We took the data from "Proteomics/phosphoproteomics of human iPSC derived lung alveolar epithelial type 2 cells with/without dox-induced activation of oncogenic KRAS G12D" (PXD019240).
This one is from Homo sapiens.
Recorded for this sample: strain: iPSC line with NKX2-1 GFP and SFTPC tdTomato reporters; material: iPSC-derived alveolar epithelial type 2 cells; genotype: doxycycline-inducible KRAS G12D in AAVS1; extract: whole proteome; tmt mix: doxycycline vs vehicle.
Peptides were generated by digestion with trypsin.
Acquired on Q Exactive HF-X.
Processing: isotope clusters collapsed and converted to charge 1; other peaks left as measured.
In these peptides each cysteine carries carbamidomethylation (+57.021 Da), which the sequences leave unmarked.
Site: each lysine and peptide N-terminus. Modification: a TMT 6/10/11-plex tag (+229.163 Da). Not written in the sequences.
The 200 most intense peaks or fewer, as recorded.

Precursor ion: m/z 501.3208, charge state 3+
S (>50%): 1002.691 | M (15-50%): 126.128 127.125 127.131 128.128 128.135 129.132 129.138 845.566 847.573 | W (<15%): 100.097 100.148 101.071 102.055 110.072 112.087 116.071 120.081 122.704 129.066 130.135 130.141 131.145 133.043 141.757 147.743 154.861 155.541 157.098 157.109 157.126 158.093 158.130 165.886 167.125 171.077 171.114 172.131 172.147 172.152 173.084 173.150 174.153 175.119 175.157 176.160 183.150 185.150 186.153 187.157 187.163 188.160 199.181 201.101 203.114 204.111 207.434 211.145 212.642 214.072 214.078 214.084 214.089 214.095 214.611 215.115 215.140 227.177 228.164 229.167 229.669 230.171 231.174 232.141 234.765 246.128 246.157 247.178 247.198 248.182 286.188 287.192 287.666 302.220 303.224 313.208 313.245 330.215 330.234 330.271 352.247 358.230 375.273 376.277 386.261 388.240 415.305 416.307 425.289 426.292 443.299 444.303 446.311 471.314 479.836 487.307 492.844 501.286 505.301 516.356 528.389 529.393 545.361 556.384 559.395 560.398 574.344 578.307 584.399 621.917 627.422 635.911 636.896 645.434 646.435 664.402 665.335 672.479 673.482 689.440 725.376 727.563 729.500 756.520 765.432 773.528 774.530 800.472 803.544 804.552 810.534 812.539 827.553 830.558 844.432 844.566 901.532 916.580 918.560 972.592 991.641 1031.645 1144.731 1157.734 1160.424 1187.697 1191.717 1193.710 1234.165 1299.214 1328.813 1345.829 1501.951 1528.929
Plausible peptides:
#1 QIISEKLGR (high, 90%)
Modifications: only the fixed ones | Formula: C61[13C]8H122N16[15N]2O18 | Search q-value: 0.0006 | Protein's organism: Homo sapiens | Residues the ladder does not order: S4-E5
Fragment matches:
175.119,y1
232.141,y2
918.560,y6
1031.645,y7
1144.731,y8
358.230,b1
471.314,b2
584.399,b3
800.472,b5
1157.734,b6
635.911,b7++
157.109,y1-H2O
158.093,y1-NH3
901.532,y6-NH3
330.234,a1
1501.951,precursor
101.071,imm Q
102.055,imm E
112.087,imm R-NH3
230.171,intact tag
126.128,reporter
127.125,reporter
127.131,reporter
128.128,reporter
128.135,reporter
129.132,reporter
129.138,reporter
130.135,reporter
130.141,reporter
131.145,reporter
231.174,intact tag isotope